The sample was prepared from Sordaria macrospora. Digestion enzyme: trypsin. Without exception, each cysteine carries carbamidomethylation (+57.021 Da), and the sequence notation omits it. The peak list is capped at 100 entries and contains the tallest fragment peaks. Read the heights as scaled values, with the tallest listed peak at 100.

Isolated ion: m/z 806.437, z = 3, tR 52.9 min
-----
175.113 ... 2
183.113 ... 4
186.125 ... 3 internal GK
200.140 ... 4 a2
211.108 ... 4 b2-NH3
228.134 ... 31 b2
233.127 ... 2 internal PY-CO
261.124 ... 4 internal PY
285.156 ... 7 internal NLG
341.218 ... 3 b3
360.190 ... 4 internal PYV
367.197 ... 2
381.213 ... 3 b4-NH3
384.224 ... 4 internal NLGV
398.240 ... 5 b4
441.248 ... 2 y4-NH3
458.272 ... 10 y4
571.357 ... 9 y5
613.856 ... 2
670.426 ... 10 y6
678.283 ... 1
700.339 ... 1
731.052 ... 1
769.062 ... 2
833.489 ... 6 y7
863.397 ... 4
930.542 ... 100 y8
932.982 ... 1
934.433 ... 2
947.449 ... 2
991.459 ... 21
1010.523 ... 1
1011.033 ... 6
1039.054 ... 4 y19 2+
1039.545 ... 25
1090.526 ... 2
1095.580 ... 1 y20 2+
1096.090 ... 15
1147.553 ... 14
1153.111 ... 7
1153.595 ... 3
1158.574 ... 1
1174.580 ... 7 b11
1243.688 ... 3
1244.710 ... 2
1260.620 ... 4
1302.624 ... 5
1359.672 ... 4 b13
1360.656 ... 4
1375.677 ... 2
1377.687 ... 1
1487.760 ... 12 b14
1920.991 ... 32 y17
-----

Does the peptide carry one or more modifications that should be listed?
Nope.

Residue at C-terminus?
Arginine, R.

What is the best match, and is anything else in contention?
INLGVGAYRDDQGKPYVLPSVR (99%)

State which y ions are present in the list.
y4, y5, y6, y7, y8, y17, y19 and y20.